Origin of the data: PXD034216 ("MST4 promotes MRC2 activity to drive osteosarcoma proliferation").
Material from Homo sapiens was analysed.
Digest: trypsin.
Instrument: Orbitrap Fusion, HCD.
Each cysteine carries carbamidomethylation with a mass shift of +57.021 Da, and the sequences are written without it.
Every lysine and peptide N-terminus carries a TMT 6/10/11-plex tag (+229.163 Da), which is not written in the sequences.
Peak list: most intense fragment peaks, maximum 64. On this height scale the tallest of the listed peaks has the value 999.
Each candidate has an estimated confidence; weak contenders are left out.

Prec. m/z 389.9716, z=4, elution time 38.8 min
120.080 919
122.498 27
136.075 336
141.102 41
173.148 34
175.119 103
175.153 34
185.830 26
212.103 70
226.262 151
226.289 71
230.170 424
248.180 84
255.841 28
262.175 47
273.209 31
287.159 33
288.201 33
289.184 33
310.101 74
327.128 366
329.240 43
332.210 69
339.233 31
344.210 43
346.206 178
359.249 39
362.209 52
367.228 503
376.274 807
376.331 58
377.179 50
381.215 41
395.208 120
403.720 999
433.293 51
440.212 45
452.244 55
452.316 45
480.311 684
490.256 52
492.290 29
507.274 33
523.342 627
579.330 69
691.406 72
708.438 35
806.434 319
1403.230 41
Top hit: HLPNDPMFK (near certain, 99%)
Modifications: only the fixed ones
Elemental formula: C66[13C]8H115N15[15N]2O17S
Calculated monoisotopic mass: 1555.8587 Da
Mass error: -0.9 ppm
Bond coverage: 8 of 8
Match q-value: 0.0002
From protein: Citrate synthase, mitochondrial (CS, O75390)
Species: Homo sapiens
Neutral mass: 1555.857 Da
Order taken from the database: none
Explained peaks: 120.08 is immonium F; 212.10 is PN internal; 230.17 is tag ion; 262.18 is y2++; 289.18 is b3++; 327.13 is PND internal; 339.23 is a1; 346.21 is b4++; 359.25 is y1-NH3; 367.23 is b1; 376.27 is y1; 395.21 is b5-NH3++; 403.72 is b5++; 440.21 is LPND internal; 452.24 is b6++; 452.32 is a2; 480.31 is b2; 523.34 is y2; 691.41 is b4; 806.43 is b5